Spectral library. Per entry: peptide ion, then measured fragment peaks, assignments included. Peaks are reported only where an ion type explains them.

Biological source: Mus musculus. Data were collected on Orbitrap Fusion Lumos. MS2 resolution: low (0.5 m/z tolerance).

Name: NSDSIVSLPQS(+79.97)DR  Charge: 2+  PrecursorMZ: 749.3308
157.04	38	y1-H2O
175.08	73	y1
185.08	51	b2-NH3
290.08	23	y2
300.18	27	b3-NH3
386.10	52	b4-H2O
404.15	30	b4
584.25	100	y5-H3PO4
682.21	36	y5
697.35	27	y6-H3PO4
700.00	86	parent-H3PO4(2+)
784.38	89	y7-H3PO4
785.45	31	y7-H3PO4 M+1
883.43	90	y8-H3PO4
884.37	35	y8-H3PO4 M+1
Certainty: 98%

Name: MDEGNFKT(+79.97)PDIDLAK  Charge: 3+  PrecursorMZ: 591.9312
129.08	100	y1-H2O
147.11	60	y1
218.16	60	y2
219.10	64	a2
247.13	61	b2
280.18	22	y5(2+)
331.23	57	y3
386.47	35	y7(2+)
446.31	31	y4
674.36	23	y6
771.43	72	y7
772.41	47	y7 M+1
Certainty: 99%

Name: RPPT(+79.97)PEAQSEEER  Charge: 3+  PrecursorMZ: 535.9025
129.13	34	a1
175.10	43	y1
254.15	85	b2
266.35	24	b5-H3PO4(2+)
304.15	47	y2
366.35	38	b7-H3PO4(2+)
415.01	39	b7(2+)
430.30	18	b8-H3PO4(2+)
433.20	33	y3
434.29	99	b4-H3PO4
435.28	36	b4-H3PO4 M+1
562.24	31	y4
649.29	100	y5
650.32	46	y5 M+1
758.37	22	b6
760.31	24	y6-NH3
777.40	22	y6
848.42	30	y7
849.38	19	y7 M+1
Certainty: 99%